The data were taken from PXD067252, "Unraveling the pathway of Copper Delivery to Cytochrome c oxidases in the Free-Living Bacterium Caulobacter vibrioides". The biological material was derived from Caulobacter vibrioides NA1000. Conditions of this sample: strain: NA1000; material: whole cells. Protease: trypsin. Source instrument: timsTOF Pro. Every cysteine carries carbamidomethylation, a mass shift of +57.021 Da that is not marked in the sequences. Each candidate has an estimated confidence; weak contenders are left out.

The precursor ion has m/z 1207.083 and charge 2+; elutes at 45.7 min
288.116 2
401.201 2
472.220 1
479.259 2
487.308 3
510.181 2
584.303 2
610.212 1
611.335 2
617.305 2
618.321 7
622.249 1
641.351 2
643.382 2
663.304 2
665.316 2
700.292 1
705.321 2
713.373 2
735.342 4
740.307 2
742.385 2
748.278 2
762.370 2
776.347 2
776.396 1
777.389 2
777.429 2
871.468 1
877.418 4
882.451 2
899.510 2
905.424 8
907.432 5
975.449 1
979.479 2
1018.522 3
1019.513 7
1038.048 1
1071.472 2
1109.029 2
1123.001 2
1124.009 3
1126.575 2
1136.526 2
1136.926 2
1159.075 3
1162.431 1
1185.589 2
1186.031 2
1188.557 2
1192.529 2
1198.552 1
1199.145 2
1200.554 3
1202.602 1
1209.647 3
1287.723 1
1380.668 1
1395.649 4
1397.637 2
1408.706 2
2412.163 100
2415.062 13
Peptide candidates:
  SAEILDFEIPYTVAEIDEACK, 90%
Modified residues: only the fixed ones
Cleavages seen: 7 of 20
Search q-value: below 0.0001
Ion assignments:
622.249  y5+
735.342  y6+
1395.649  y12+
288.116  b3+
401.201  b4+
776.396  b7+
905.424  b8+
1018.522  b9+
1198.552  prec-NH3++